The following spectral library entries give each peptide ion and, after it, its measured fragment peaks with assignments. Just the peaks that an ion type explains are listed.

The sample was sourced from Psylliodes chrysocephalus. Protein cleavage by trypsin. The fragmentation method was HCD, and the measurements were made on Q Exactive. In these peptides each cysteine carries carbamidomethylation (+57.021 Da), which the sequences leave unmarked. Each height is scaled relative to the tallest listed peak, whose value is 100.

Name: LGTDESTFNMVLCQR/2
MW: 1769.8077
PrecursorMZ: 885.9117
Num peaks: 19
171.113 15 b2
175.119 29 y1
217.082 16 internal TD
245.076 14 internal DE
303.177 20 y2
346.125 15 internal TDE
369.179 16 b4-H2O
387.189 21 b4
463.209 63 y3
498.222 15 b5-H2O
576.293 100 y4
675.362 61 y5
806.400 47 y6
920.446 87 y7
1067.512 67 y8
1168.561 62 y9
1255.594 76 y10
1384.630 25 y11
1499.676 18 y12
Match confidence: confident, 99%

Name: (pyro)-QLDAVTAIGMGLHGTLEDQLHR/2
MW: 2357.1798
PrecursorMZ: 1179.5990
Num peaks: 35
175.119 32 y1
312.178 14 y2
340.150 13 b3
411.187 54 b4
482.260 16 a5
510.256 49 b5
553.321 53 y4
593.293 55 b6-H2O
611.304 39 b6
664.330 86 b7-H2O
668.348 16 y5
682.341 19 b7
782.390 38 y14^2+
795.425 17 b8
797.390 14 y6
838.928 26 y15^2+
852.442 16 b9
874.449 21 y16^2+
910.474 11 y7
924.973 36 y17^2+
974.506 11 y18^2+
1010.026 32 y19^2+
1011.518 11 y8
1068.543 62 y9
1170.599 50 p-H2O^2+
1205.602 55 y10
1290.647 19 b13
1318.694 12 y11
1375.714 45 y12
1506.749 16 y13
1563.772 100 y14
1676.853 30 y15
1747.886 18 y16
1805.872 18 b18
1848.947 23 y17
Match confidence: confident, 99%

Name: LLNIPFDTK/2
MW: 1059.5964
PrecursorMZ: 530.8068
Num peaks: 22
84.081 8 imm K-NH3
86.097 100 imm L/I
87.056 4 imm N
120.081 8 imm F
129.102 8 y1-H2O
147.113 7 y1
199.180 58 a2
200.139 13 internal LN-CO
217.136 3 internal PF-CO
227.175 24 b2
228.135 9 internal LN
245.130 3 internal PF
248.160 10 y2
341.218 27 b3
360.155 12 internal PFD
363.187 7 y3
461.205 5 internal PFDT
589.302 4 y5-H2O
607.309 62 y5
720.396 8 y6
834.435 18 y7
947.521 4 y8
Match confidence: confident, 99%

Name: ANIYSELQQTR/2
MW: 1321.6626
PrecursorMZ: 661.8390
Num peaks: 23
136.076 8 imm Y
158.092 4 a2
169.060 11 b2-NH3
175.119 5 y1
186.087 100 b2
200.139 5 internal NI-CO
228.133 2 internal NI
249.159 8 internal IY-CO
271.176 9 a3
276.167 6 y2
277.153 3 internal IY
282.144 2 b3-NH3
299.171 29 b3
404.225 8 y3
532.286 14 y4
645.369 16 y5
774.409 17 y6
843.434 2 y7-H2O
844.423 2 y7-NH3
861.442 62 y7
1006.496 4 y8-H2O
1024.505 64 y8
1137.591 10 y9
Match confidence: confident, 99%

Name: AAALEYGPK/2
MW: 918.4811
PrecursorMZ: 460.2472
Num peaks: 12
70.066 42 imm P
84.081 18 imm K-NH3
86.097 100 imm L/I
115.087 55 a2
129.102 35 y1-H2O
136.076 24 imm Y
143.082 42 b2
147.113 37 y1
464.253 15 y4
593.296 16 y5
706.375 24 y6
777.415 17 y7
Match confidence: confident, 99%

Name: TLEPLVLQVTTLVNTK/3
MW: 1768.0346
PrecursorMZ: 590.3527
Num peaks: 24
129.102 24 y1-H2O
147.113 17 y1
183.149 16 internal PL-CO
185.164 14 internal LV-CO
187.144 100 a2
201.123 15 internal VT
211.144 29 internal PL
213.159 11 internal LV
215.139 52 b2
242.149 22 internal LQ
310.213 30 internal PLV
344.182 12 b3
362.203 30 y3
461.271 27 y4
551.354 10 internal PLVLQ
554.313 12 b5
574.358 20 y5
635.374 9 b6-H2O
653.389 36 b6
675.403 34 y6
766.468 12 b7
776.451 62 y7
875.520 32 y8
986.542 12 y9-NH3
Match confidence: confident, 99%